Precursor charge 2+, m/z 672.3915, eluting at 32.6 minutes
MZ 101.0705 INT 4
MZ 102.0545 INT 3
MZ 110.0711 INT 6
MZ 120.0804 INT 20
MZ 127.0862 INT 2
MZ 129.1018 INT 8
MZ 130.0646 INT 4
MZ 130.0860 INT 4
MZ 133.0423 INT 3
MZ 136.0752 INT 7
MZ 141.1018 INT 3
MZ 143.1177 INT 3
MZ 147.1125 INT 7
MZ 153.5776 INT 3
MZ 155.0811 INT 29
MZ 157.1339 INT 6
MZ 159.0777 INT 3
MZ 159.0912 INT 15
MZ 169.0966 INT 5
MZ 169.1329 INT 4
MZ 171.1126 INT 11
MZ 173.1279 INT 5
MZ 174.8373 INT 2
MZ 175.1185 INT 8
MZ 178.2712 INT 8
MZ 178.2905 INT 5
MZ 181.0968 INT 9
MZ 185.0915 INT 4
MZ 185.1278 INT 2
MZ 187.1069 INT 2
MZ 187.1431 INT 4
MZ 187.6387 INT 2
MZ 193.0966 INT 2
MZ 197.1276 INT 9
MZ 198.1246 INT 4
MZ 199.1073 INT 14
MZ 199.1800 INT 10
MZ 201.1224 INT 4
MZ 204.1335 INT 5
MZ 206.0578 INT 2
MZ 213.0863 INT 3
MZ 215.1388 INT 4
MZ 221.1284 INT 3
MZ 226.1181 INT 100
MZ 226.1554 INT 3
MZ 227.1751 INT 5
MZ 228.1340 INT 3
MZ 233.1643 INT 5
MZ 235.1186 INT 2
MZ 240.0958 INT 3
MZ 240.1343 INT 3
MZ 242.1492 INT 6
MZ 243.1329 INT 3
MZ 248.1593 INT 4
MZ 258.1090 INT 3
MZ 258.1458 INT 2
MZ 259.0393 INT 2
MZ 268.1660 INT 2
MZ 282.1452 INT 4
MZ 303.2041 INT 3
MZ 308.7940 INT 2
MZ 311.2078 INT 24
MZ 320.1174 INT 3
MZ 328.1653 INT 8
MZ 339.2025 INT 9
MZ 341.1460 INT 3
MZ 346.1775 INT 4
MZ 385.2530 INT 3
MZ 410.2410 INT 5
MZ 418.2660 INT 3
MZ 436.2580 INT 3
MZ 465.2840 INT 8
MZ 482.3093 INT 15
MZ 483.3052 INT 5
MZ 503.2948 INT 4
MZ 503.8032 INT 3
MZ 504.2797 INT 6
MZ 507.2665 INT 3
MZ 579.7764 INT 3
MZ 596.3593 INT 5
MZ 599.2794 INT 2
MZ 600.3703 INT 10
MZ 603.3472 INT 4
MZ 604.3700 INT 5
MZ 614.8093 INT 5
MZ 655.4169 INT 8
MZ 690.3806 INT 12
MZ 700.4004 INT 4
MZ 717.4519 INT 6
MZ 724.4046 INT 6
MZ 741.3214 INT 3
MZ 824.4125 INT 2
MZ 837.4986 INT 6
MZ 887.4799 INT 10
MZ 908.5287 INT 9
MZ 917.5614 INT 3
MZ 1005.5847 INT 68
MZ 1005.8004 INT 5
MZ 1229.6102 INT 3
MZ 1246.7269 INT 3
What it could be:
  PGALPALQNPPIR: near certain, 99%
Formula: C61H102N18O16
Calculated mass: 1342.7721 Da
Bonds covered: 10 of 12
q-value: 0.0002
Protein match: Transforming growth factor beta receptor type 3 (TGFBR3, Q03167)
Position in protein: 380-392
Precursor neutral mass: 1342.768 Da
Labelled peaks: b3 (226.1181); y9 (1005.5847); b2 (155.0811); a4 (311.2078); y4 (482.3093); b4 (339.2025); y8 (908.5287); y4-NH3 (465.2840); y1 (175.1185); y7 (837.4986); y6 (724.4046); int GAL (242.1492); int PALQ (410.2410); a3 (198.1246); imm(Q) (101.0705); y9(2+) (503.2948); b5 (436.2580); y12 (1246.7269); y3 (385.2530); a2 (127.0862)

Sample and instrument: The biological material was derived from Homo sapiens. Cleavage enzyme: trypsin. The measurements used Thermo Orbitrap Fusion Lumos Tribrid as the mass spectrometer and HCD for fragmentation.